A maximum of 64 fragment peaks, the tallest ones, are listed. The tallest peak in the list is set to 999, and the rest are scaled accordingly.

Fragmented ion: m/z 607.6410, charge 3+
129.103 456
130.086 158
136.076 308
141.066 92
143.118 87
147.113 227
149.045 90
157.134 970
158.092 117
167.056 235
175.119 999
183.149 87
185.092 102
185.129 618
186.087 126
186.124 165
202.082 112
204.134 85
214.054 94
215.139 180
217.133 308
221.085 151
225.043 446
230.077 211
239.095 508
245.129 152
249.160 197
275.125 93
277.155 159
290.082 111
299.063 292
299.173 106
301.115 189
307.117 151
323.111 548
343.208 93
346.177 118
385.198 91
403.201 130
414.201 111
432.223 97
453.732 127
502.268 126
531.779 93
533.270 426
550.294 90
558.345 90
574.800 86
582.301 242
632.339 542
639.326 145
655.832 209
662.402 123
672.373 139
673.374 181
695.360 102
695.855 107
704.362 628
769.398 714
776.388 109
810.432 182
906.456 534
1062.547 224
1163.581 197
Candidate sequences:
#1 LANDPFTGVHHVTAADR: 0.99
Mods: none
Chemical formula: C79H121N25O25
Error: +2.5 ppm
Explained intensity: 57%
Bonds covered: 12 of 16
Source protein: Putative Small-conductance mechanosensitive channel MscS (NITMOv2_2519, A0A0K2GEC1)
Position in protein: 71-87
Protein's organism: Nitrospira moscoviensis
Explained peaks: 157.13 -> a2, 158.09 -> y1-NH3, 175.12 -> y1, 185.13 -> b2, 186.09 -> int AN, 202.08 -> int ND-CO, 217.13 -> int PF-CO, 230.08 -> int ND, 245.13 -> int PF, 275.13 -> int HH, 299.17 -> b3, 301.12 -> int AND, 346.18 -> int PFT, 403.20 -> int PFTG, 414.20 -> b4, 432.22 -> y4, 453.73 -> y8 2+, 502.27 -> int PFTGV, 531.78 -> y10 2+, 533.27 -> y5, 582.30 -> y11 2+, 632.34 -> y6, 639.33 -> int PFTGVH, 655.83 -> y12 2+, 695.86 -> y13-NH3 2+, 704.36 -> y13 2+, 769.40 -> y7, 906.46 -> y8, 1062.55 -> y10

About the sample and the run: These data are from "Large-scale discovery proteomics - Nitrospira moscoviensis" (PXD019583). Organism: Nitrospira moscoviensis. Deep discovery proteomics of the nitrite-oxidizing bacterium Nitrospira moscoviensis grown on nitrite in a membrane bioreactor, to confirm expression of a genome-scale metabolic model. A soluble/whole-cell protein digest was split into 8 high pH reversed-phase fractions, and a membrane protein fraction was digested with five protease schemes; each was injected in duplicate. The enzyme used for digestion was trypsin. The instrument used was Q Exactive.